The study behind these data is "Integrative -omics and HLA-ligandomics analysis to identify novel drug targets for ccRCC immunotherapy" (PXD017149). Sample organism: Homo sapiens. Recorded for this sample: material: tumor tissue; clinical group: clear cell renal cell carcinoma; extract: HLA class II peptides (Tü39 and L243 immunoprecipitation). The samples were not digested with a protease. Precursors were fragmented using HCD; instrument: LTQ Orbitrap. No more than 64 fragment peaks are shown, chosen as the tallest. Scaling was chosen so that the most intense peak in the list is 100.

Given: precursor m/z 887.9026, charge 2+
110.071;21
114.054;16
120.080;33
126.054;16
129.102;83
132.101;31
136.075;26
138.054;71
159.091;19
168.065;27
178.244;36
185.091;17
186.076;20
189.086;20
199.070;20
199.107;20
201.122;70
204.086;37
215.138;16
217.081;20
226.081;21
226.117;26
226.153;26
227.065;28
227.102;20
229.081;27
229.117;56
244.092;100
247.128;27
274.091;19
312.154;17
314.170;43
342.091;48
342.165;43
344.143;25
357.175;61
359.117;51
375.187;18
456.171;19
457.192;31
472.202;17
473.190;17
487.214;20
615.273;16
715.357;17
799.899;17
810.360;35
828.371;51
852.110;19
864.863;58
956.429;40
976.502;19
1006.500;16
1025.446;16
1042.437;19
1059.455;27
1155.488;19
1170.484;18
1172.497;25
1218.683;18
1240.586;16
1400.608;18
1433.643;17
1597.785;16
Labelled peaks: y1 at 132.101; y2 at 247.128; y3 at 375.187; y12 at 1433.643; b1 at 114.054; b2 at 229.081; b3 at 342.165; b4 at 457.192; b7 at 828.371; b8 at 956.429; b10 at 1172.497; b12 at 1400.608; y2-H2O at 229.117; y3-H2O at 357.175; y4-H2O at 472.202; y4-NH3 at 473.190; b7-H2O at 810.360; b9-H2O at 1025.446; a3 at 314.170; internal DID at 344.143; internal DQD at 359.117; internal DNKE at 487.214
Sequence: [Acetyl]-ADIDNKEQSELDQDL
Confidence: high
Mods: acetylation on the N-terminus; Calculated monoisotopic mass: 1773.7905 Da; Mass error: +0.1 ppm; Matched intensity: 37%; Cleavages seen: 10 of 14; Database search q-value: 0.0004; Taxon: Homo sapiens; Measured neutral mass: 1773.791 Da; Residues whose order the peaks leave open: N5-E7, S9-E10, L11-D12